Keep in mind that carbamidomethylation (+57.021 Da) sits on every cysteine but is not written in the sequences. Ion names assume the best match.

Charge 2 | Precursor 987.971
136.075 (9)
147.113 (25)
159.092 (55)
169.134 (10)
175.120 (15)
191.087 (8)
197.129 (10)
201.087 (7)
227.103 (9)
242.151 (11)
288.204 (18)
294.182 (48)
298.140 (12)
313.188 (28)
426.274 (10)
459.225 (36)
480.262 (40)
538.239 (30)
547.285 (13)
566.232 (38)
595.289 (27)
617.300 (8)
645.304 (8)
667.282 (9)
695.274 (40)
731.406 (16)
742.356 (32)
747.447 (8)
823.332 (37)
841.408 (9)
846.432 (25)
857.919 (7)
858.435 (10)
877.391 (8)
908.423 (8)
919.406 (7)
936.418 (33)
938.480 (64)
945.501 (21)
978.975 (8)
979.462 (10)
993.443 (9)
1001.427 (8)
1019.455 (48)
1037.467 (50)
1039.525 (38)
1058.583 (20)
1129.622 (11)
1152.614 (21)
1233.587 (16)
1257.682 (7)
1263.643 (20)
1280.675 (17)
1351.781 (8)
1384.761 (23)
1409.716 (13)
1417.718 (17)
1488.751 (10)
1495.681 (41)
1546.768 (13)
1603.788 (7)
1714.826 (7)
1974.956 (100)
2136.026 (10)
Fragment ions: {"y1": 147.113, "y2": 294.182, "y3": 480.262, "y4": 595.289, "y5": 742.356, "y7": 938.480, "y8": 1039.525, "y9": 1152.614, "y10": 1280.675, "y11": 1409.716, "y12": 1546.768, "y13": 1603.788, "b6": 566.232, "b7": 695.274, "b8": 823.332, "b9": 936.418, "b10": 1037.467, "b12": 1233.587, "b12(2+)": 617.300, "b14": 1495.681, "y10-NH3": 1263.643, "y15-NH3(2+)": 908.423, "b10-H2O": 1019.455, "a6": 538.239, "a7": 667.282, "precursor-H2O(2+)": 978.975, "precursor-NH3(2+)": 979.462, "int PV-CO": 169.134, "int PV": 197.129, "int QL": 242.151, "int PVFD": 459.225, "int PVFDW": 645.304, "W immonium": 159.092}
Peptide: AANDGHEQLTPVFDWFK (99%)
Mods: none
Monoisotopic mass: 1973.9272 Da
Matched intensity: 65%
Bonds covered: 12 of 16
Protein match: ATPase AAA-type core domain-containing protein (SRIMR7_20865, A0ABY3Z2W4)
Location: 183-199
Species: Streptomyces rimosus
Neutral mass: 1973.927 Da

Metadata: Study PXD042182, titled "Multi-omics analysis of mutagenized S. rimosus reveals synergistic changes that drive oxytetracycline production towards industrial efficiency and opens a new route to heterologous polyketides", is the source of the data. Sample species: Streptomyces rimosus subsp. rimosus. Conditions of this sample: material: cells. Protein cleavage by trypsin. Instrument: Q Exactive HF. Note that fragments of known charge are reported as if singly charged.